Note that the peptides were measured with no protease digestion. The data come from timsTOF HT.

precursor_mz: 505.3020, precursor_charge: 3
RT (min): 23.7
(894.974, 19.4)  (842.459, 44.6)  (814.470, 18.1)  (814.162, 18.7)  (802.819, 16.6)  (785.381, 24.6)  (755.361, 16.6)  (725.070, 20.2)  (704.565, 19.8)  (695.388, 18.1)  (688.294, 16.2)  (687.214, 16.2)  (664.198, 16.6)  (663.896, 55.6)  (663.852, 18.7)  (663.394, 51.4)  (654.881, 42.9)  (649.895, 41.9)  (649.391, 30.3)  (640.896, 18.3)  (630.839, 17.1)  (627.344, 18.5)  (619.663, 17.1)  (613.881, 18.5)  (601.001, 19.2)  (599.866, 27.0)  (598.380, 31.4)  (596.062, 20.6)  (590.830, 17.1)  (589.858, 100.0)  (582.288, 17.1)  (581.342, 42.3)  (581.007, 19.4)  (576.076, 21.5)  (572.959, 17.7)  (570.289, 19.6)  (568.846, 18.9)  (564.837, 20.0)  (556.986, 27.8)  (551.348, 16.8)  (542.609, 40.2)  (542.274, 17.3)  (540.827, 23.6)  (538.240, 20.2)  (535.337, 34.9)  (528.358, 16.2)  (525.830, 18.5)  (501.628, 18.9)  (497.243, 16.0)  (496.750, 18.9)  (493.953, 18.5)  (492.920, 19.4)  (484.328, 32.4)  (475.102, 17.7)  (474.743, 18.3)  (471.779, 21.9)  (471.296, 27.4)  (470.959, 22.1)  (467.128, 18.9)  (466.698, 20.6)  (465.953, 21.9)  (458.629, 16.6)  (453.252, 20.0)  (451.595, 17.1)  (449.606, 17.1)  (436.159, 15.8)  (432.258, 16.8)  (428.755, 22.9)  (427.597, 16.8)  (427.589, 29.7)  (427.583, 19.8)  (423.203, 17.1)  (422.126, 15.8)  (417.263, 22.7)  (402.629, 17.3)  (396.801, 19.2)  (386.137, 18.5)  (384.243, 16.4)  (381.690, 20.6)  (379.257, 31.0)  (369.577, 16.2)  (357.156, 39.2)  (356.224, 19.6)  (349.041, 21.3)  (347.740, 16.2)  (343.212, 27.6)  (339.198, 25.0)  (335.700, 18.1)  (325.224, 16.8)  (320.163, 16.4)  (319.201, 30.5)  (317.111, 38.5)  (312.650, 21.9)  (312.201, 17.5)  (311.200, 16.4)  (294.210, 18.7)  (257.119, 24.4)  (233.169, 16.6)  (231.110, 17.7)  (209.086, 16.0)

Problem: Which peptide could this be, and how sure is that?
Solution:
- KNLKPIKPMQFLG - probable, 95%

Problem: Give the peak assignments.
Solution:
356.224: b3
484.328: b4
347.740: b6^2+
525.830: b9^2+
589.858: b10^2+
663.394: b11^2+
339.198: b3-NH3
581.342: b10-NH3^2+
654.881: b11-NH3^2+
663.896: b11^2+ isotope

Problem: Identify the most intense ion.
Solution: Assignment for m/z 589.858: b10^2+, i.e. the first 10 residues (KNLKPIKPMQ), charge 2+.